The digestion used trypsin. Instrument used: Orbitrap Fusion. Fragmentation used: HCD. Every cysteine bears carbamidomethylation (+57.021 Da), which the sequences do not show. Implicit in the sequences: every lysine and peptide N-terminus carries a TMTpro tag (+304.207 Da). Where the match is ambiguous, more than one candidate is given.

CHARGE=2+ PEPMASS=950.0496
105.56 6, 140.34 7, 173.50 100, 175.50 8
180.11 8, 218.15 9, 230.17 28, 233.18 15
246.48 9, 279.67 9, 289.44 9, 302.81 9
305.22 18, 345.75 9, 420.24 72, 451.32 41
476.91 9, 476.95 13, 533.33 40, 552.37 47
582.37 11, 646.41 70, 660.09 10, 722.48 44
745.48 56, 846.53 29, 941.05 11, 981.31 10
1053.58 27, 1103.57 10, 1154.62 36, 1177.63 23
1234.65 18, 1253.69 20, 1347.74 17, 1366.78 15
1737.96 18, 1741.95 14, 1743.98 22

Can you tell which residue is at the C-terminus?
K (lysine).

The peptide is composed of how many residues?
It contains 12 residues.

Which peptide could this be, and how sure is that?
  DILVTSEDGITK	99%

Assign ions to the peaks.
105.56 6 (unknown), 140.34 7 (unknown), 173.50 100 (unknown), 175.50 8 (unknown)
180.11 8 (unknown), 218.15 9 (unknown), 230.17 28 (unknown), 233.18 15 (unknown)
246.48 9 (unknown), 279.67 9 (unknown), 289.44 9 (unknown), 302.81 9 (unknown)
305.22 18 (whole tag), 345.75 9 (unknown), 420.24 72 (b1), 451.32 41 (y1)
476.91 9 (unknown), 476.95 13 (unknown), 533.33 40 (b2), 552.37 47 (y2)
582.37 11 (unknown), 646.41 70 (b3), 660.09 10 (unknown), 722.48 44 (y4)
745.48 56 (b4), 846.53 29 (b5), 941.05 11 (precursor-H2O++), 981.31 10 (unknown)
1053.58 27 (y7), 1103.57 10 (unknown), 1154.62 36 (y8), 1177.63 23 (b8)
1234.65 18 (b9), 1253.69 20 (y9), 1347.74 17 (b10), 1366.78 15 (y10)
1737.96 18 (unknown), 1741.95 14 (unknown), 1743.98 22 (unknown)

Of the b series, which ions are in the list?
b1, b2, b3, b4, b5, b8, b9 and b10.

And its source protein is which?
Enoyl-CoA delta isomerase 3, peroxisomal (Eci3, Q78JN3), residues 63 to 74 (not unique: other genes encoding it, 1).

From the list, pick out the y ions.
y1, y2, y4, y7, y8, y9 and y10.

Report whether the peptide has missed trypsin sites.
No missed sites.